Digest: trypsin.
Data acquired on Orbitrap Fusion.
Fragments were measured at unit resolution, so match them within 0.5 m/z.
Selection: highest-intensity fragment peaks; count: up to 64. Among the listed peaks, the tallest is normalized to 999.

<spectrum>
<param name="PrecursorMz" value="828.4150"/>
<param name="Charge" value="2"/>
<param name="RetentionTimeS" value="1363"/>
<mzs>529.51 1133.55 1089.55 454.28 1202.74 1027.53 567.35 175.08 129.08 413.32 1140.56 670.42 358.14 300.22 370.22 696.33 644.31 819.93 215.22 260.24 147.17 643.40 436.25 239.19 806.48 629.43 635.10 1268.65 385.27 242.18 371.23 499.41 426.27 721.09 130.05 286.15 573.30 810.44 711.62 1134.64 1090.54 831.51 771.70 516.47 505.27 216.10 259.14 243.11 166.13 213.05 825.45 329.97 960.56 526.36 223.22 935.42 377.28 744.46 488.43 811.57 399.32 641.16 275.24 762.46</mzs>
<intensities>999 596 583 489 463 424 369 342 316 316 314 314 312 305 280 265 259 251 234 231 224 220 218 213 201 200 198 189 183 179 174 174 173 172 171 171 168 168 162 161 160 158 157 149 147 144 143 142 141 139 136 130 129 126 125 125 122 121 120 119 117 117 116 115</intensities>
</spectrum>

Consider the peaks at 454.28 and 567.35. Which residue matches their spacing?
The step is 113.07; leucine or isoleucine (L/I) has residue mass 113.08 and matches it.

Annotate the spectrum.
129.08,y1-H2O
147.17,y1
216.10,b2
242.18,y2-H2O
260.24,y2
300.22,b3-NH3
370.22,y3-H2O
413.32,b7++
426.27,a4
436.25,b4-H2O
454.28,b4
516.47,y4
567.35,b5
629.43,y5
670.42,y11++
696.33,b6
721.09,y12++
744.46,y6
771.70,y13++
825.45,b7
831.51,y7
960.56,y8
1027.53,b9
1089.55,y9
1090.54,y9 isotope
1140.56,b10
1202.74,y10
1268.65,b11

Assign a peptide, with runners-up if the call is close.
NTTHIEESDLQQLK
Reliability: 0.99

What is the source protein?
Tyrosine--tRNA ligase (tyrS, P57221), residues 331 to 344.

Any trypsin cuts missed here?
Zero.

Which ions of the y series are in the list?
y1, y2, y4, y5, y6, y7, y8, y9, y10, y11, y12 and y13.